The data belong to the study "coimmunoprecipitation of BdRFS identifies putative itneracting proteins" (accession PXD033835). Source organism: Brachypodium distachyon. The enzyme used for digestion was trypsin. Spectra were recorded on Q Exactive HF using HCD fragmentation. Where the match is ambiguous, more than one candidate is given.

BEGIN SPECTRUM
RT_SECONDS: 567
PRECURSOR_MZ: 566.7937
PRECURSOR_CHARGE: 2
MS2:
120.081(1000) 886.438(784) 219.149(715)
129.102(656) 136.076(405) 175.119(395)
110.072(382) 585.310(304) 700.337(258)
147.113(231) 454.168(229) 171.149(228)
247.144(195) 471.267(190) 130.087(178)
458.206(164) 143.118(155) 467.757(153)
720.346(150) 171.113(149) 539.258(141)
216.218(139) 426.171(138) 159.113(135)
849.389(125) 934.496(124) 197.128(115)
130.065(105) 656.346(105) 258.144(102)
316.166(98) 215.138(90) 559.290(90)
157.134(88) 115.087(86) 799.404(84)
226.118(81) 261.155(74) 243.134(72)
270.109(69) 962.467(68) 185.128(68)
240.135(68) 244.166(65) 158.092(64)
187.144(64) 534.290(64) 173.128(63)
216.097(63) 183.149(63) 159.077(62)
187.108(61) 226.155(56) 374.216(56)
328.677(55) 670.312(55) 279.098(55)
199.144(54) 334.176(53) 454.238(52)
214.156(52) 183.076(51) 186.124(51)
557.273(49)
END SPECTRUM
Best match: FVSVDNPQAR
P(correct): 99%
Mods: none
Calculated monoisotopic mass: 1131.5673 Da
Intensity explained: 44%
Bond coverage: 7 of 9
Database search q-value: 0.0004
Protein's organism: Brachypodium distachyon
Annotated peaks: imm(F) = 120.081, y1-17 = 158.092, int(VS-28) = 159.113, y1 = 175.119, int(VS) = 187.108, a2 = 219.149, int(PQ) = 226.118, b2 = 247.144, b3-18 = 316.166, b3 = 334.176, y3 = 374.216, y4-17 = 454.238, y4 = 471.267, y5 = 585.310, y6 = 700.337, y7 = 799.404, y8 = 886.438